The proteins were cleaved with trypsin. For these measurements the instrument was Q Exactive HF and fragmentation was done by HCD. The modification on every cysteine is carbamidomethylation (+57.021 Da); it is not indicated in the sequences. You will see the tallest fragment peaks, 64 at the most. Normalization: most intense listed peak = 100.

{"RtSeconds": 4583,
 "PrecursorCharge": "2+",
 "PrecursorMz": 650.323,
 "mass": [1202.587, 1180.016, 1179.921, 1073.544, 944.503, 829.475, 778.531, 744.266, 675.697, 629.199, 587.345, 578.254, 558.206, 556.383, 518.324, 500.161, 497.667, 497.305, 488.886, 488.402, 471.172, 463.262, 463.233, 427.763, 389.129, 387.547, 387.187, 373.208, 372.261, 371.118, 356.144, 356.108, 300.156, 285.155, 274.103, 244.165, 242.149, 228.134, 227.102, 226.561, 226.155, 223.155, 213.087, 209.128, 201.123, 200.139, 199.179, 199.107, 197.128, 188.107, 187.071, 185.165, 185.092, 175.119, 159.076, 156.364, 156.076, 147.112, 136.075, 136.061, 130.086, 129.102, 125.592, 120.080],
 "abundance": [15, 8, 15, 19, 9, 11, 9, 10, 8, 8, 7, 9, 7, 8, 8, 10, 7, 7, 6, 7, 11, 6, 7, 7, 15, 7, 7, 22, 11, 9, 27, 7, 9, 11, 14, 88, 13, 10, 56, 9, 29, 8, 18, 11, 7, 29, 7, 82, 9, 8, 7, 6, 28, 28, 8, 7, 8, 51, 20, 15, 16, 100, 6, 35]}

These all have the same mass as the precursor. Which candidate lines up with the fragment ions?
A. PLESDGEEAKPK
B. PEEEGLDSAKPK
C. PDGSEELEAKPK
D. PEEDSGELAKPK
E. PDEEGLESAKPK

D - PEEDSGELAKPK. Per candidate, the matched b and y ions number 4 for A, 8 for B, 5 for C, 13 for D and 7 for E.

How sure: almost certain, 99%
Fragment assignments: y1-H2O 129.10; y1-NH3 130.09; y1 147.11; a2 199.11; y2-H2O 226.16; b2 227.10; y2 244.17; int. SGE 274.10; int. GEL 300.16; b3 356.14; y3 372.26; int. SGEL 387.19; int. EDSG 389.13; b4 471.17; y5 556.38; b5 558.21; b7 744.27; y8 829.48; y9 944.50; y10 1073.54; y11 1202.59